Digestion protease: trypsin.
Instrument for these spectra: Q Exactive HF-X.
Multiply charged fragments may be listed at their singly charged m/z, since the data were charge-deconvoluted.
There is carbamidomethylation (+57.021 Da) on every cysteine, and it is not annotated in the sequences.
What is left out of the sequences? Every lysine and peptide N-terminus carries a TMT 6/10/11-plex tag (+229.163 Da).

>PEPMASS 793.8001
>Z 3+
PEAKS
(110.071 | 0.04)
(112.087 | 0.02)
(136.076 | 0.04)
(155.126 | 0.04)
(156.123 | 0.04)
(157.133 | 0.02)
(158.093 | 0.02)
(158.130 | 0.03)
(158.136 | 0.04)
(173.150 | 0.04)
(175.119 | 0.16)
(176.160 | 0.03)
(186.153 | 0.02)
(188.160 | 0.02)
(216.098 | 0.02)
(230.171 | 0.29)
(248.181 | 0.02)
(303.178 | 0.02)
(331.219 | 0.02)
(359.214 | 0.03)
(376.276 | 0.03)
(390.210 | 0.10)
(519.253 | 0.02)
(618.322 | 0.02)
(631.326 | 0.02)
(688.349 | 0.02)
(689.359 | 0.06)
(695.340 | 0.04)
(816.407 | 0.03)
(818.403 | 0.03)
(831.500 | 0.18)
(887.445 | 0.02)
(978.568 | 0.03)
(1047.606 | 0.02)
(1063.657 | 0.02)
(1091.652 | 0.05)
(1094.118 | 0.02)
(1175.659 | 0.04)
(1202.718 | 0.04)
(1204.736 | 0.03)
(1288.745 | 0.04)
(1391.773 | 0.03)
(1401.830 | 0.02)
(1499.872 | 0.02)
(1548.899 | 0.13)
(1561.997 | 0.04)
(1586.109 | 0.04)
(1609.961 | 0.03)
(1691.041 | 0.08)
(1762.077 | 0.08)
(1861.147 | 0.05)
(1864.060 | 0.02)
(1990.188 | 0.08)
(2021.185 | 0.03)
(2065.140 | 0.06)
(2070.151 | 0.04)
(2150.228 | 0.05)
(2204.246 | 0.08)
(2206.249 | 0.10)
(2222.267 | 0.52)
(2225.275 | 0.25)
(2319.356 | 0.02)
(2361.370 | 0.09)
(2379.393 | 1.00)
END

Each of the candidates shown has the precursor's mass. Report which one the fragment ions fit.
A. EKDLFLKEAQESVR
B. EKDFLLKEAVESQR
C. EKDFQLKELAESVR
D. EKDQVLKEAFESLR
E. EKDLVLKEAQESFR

EKDFLLKEAVESQR, option B. b and y ion matches: 15 for A, 22 for B, 7 for C, 5 for D and 5 for E.

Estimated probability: 99%
Fragment assignments: immonium R-NH3 at 112.09, y1-NH3 at 158.09, y1 at 175.12, intact tag at 230.17, y2 at 303.18, a1 at 331.22, b1 at 359.21, y3 at 390.21, y4 at 519.25, y5 at 618.32, y6 at 689.36, y7 at 818.40, b3 at 831.50, b4 at 978.57, a5 at 1063.66, b5 at 1091.65, y8 at 1175.66, b6 at 1204.74, y9 at 1288.75, y10 at 1401.83, y11 at 1548.90, b7 at 1562.00, b8 at 1691.04, b9 at 1762.08, b10 at 1861.15, b11 at 1990.19, y13 at 2021.19, precursor at 2379.39